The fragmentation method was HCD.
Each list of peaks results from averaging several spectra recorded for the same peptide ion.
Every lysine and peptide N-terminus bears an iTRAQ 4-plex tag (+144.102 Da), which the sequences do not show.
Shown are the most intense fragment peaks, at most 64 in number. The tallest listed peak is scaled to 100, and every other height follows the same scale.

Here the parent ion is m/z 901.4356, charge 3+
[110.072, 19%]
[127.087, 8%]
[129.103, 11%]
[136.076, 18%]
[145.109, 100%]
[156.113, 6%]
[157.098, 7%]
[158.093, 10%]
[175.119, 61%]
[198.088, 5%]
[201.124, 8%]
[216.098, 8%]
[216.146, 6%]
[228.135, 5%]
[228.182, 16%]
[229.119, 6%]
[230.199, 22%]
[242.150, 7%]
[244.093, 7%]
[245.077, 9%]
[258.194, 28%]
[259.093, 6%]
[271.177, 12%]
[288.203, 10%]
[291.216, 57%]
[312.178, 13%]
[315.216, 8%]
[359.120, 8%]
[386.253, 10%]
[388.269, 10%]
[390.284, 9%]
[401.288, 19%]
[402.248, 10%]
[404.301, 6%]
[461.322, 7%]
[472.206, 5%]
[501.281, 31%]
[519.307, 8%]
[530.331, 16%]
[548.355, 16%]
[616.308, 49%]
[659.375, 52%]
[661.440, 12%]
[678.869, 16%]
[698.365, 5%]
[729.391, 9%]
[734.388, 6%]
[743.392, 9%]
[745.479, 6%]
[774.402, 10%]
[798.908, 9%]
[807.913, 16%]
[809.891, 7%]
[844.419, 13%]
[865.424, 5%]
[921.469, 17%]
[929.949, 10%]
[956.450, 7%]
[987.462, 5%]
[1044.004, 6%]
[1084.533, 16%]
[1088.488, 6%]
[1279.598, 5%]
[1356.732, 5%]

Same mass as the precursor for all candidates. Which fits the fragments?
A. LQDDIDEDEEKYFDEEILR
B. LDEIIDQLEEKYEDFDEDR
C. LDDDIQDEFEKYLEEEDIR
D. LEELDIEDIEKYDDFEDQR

Selected: A, LQDDIDEDEEKYFDEEILR. Series b and y, matched ions: 24 for A, 3 for B, 8 for C and 2 for D.

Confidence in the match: very strong, 99%
Peak identities: [(145.109, "tag ion"), (175.119, "y1"), (659.375, "y5"), (616.308, "b4"), (501.281, "b3"), (258.194, "b1"), (230.199, "a1"), (401.288, "y3"), (136.076, "Imm-Y"), (921.469, "y7"), (530.331, "y4"), (807.913, "y11++"), (1084.533, "y8"), (678.869, "y9++"), (844.419, "b6"), (271.177, "y2-NH3"), (288.203, "y2"), (774.402, "y6"), (402.248, "internal-EK"), (158.093, "y1-NH3"), (386.253, "b2"), (929.949, "y13++"), (798.908, "y11-H2O++"), (245.077, "internal-DE"), (743.392, "y10++"), (729.391, "b5"), (359.120, "internal-QDD"), (216.098, "internal-QD-CO"), (201.124, "internal-DI-CO"), (244.093, "internal-QD"), (809.891, "b11++"), (1044.004, "y15++"), (229.119, "internal-DI"), (259.093, "internal-EE"), (734.388, "y10-H2O++"), (1088.488, "b8"), (987.462, "y14++"), (698.365, "internal-KYFD"), (472.206, "internal-QDDI"), (1356.732, "y9"), (865.424, "y12++")]